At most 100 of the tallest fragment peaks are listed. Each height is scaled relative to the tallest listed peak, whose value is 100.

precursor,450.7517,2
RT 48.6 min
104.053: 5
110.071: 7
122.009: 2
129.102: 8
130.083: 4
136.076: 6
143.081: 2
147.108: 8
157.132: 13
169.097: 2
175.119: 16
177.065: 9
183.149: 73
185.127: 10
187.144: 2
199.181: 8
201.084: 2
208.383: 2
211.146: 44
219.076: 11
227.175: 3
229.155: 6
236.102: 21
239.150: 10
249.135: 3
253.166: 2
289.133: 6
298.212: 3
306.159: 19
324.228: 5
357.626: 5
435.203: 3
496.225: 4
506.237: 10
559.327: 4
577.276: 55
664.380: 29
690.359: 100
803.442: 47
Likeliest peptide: PLLAAEMR, 99%
Modified residues: none; Molecular formula: C39H69N11O11S; Monoisotopic mass: 899.4899 Da; Explained intensity: 74%; Bond coverage: 7 of 7; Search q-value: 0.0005; Protein: Guanylate cyclase (EOD39_8564, A0A662YZ26); Protein positions: 2025-2032; Observed mass: 899.489 Da
Annotation: 104.05 [imm(M)]; 143.08 [int(AA)]; 157.13 [int(LA-CO)]; 175.12 [y1]; 183.15 [a2]; 185.13 [int(LA)]; 199.18 [int(LL-CO)]; 211.15 [b2]; 227.18 [int(LL)]; 289.13 [y2-NH3]; 298.21 [int(LLA)]; 306.16 [y2]; 324.23 [b3]; 435.20 [y3]; 506.24 [y4]; 577.28 [y5]; 690.36 [y6]; 803.44 [y7]

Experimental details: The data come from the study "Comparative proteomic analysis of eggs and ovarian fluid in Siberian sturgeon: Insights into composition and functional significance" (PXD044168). The material is from Acipenser baerii. For digestion, trypsin was used. Analysis was carried out on Orbitrap Exploris 480.